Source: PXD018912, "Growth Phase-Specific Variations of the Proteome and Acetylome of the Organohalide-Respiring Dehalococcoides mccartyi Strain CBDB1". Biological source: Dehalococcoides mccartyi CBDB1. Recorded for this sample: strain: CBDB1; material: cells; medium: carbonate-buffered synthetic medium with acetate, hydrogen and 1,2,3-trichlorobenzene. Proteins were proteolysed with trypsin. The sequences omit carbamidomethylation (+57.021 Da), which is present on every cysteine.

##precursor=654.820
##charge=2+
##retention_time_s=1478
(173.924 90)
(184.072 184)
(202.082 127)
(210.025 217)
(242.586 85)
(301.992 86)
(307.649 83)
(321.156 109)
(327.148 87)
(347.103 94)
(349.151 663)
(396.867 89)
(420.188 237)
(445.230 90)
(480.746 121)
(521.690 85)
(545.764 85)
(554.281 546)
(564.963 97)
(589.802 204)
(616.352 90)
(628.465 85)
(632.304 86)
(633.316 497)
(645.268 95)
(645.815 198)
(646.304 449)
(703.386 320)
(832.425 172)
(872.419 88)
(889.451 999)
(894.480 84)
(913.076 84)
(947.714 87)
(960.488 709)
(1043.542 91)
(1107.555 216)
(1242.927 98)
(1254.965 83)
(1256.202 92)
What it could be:
  (+43.01)-SAFAGESQANRK: 90%
PTMs: carbamylation on the N-terminus
Chemical formula: C53H85N19O20
Intensity explained: 70%
From protein: Rubrerythrin (cbdbA358, A0A916KLW9)
Position in protein: 3-14
Protein's organism: Dehalococcoides mccartyi
Peak assignments:
mz,ion
184.072,b2-H2O
202.082,b2
321.156,a3
349.151,b3
420.188,b4
445.230,y8^2
480.746,y9^2
545.764,y10-NH3^2
554.281,y10^2
589.802,y11^2
616.352,y5
645.815,precursor-H2O^2
646.304,precursor-NH3^2
703.386,y6
832.425,y7
872.419,y8-NH3
889.451,y8
960.488,y9
1107.555,y10